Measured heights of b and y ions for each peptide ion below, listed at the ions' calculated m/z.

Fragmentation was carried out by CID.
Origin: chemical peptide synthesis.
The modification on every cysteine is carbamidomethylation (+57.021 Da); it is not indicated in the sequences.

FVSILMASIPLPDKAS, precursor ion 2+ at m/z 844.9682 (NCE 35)
247.1441 1 b2
305.1819 3 y3
334.1761 1 b3
420.2089 1 y4
420.7449 1 y8 2+
447.2602 3 b4
464.2609 1 y9 2+
499.7795 3 y10 2+
517.2617 57 y5
560.3442 6 b5
565.2997 3 y11 2+
630.3457 8 y6
678.3838 2 y13 2+
691.3848 6 b6
721.8998 5 y14 2+
727.3985 100 y7
756.9283 9 b14 2+
762.4219 13 b7
771.4340 6 y15 2+
792.4469 22 b15 2+
849.4539 2 b8
927.5146 22 y9
962.5380 15 b9
998.5517 15 y10
1059.5907 4 b10
1129.5922 15 y11
1172.6748 12 b11
1242.6763 7 y12
1269.7275 1 b12
1355.7603 2 y13
1384.7545 1 b13
1442.7924 4 y14
1512.8495 2 b14

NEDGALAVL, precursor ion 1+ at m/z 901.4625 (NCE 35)
487.1783 3 b5
543.3501 1 y6
600.2624 10 b6
658.3770 2 y7
671.2995 23 b7
770.3679 100 b8

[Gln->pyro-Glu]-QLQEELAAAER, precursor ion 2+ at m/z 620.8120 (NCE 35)
175.1190 2 y1
225.1234 1 b2
259.1401 6 y5 2+
304.1616 49 y2
353.1819 19 b3
375.1987 92 y3
446.2358 100 y4
482.2245 16 b4
508.7540 14 y9 2+
517.2729 79 y5
565.2960 1 y10 2+
611.2672 38 b5
630.3569 40 y6
724.3512 67 b6
759.3995 18 y7
795.3883 98 b7
866.4254 84 b8
888.4421 14 y8
937.4625 56 b9
1066.5051 11 b10

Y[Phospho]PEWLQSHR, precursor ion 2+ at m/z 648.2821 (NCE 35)
312.1779 9 y2
320.6799 1 y5 2+
341.0897 55 b2
399.2099 44 y3
413.7196 7 y6 2+
470.1323 12 b3
478.2408 32 y7 2+
526.7672 28 y8 2+
527.2685 79 y4
561.2263 7 b8 2+
640.3525 100 y5
656.2116 13 b4
769.2957 28 b5
826.4318 79 y6
897.3542 19 b6
955.4744 19 y7
984.3863 4 b7
1052.5272 2 y8
1121.4452 18 b8

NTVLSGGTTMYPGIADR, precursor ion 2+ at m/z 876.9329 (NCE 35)
290.1459 1 y2
315.1663 2 b3
361.1830 10 y3
428.2504 6 b4
474.2671 2 y4
512.2501 2 y9 2+
515.2824 3 b5
531.2885 4 y5
572.3038 4 b6
591.2846 1 y11 2+
619.7953 3 y12 2+
628.3413 100 y6
629.3253 24 b7
663.3113 2 y13 2+
719.8534 9 y14 2+
730.3730 10 b8
769.3876 12 y15 2+
791.4046 77 y7
819.9114 8 y16 2+
831.4207 11 b9
922.4451 21 y8
962.4612 20 b10
1023.4928 21 y9
1124.5405 9 y10
1125.5245 41 b11
1181.5619 12 y11
1222.5773 2 b12
1238.5834 18 y12
1279.5988 2 b13
1325.6155 25 y13
1392.6827 10 b14
1438.6995 9 y14
1463.7198 3 b15
1537.7679 4 y15

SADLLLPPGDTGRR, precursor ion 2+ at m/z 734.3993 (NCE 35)
274.1034 4 b3
379.6988 2 y7 2+
387.1874 6 b4
388.2415 1 y3
428.2252 21 y8 2+
484.7672 9 y9 2+
489.2892 43 y4
500.2715 15 b5
597.8513 100 y11 2+
604.3162 1 y5
613.3555 12 b6
655.3647 10 y12 2+
661.3376 2 y6
710.4083 2 b7
758.3904 4 y7
855.4431 40 y8
968.5272 5 y9
979.5095 5 b10
1081.6113 2 y10
1293.6797 4 b13

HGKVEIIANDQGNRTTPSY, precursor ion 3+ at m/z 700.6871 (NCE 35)
269.1132 5 y2
366.1660 100 y3
467.2137 10 y4
539.2880 10 b10 2+
766.9000 25 b14 2+
777.4617 5 b7
817.4239 25 b15 2+
838.4053 10 y7
848.4988 5 b8
895.4268 15 y8
959.9901 15 b18 2+
1023.4854 10 y9

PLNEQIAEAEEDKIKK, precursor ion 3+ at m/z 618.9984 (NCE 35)
211.1441 4 b2
258.6970 1 y4 2+
275.2078 2 y2
316.2105 1 y5 2+
325.1870 4 b3
380.7318 1 y6 2+
388.2918 2 y3
445.2531 2 y7 2+
454.2296 4 b4
480.7717 5 y8 2+
516.3868 5 y4
545.2930 4 y9 2+
580.8115 6 y10 2+
582.2882 7 b5
631.4138 3 y5
637.3535 4 y11 2+
695.3723 12 b6
701.3828 8 y12 2+
734.3517 2 b13 2+
760.4564 7 y6
765.9041 7 y13 2+
766.4094 8 b7
790.8937 9 b14 2+
822.9256 100 y14 2+
854.9412 22 b15 2+
879.4677 26 y15 2+
889.4989 4 y7
895.4520 6 b8
960.5360 5 y8
966.4891 1 b9
1089.5786 2 y9
1095.5317 2 b10
1160.6157 3 y10
1339.6012 1 b12

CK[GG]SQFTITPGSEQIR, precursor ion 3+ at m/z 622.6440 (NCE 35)
288.2030 1 y2
393.7089 80 y7 2+
403.1758 2 b2
416.2616 5 y3
433.6949 6 b6 2+
444.2327 38 y8 2+
490.2079 25 b3
500.7747 5 y9 2+
540.7607 83 b8 2+
545.3042 4 y4
551.2986 3 y10 2+
589.2872 5 b9 2+
632.3362 5 y5
661.3139 2 b11 2+
688.8621 1 y12 2+
689.3577 11 y6
725.8352 3 b12 2+
765.3348 4 b5
786.4105 100 y7
789.8645 3 b13 2+
846.4065 4 b14 2+
866.3825 5 b6
887.4581 24 y8
979.4666 12 b7
1000.5422 3 y9
1080.5143 16 b8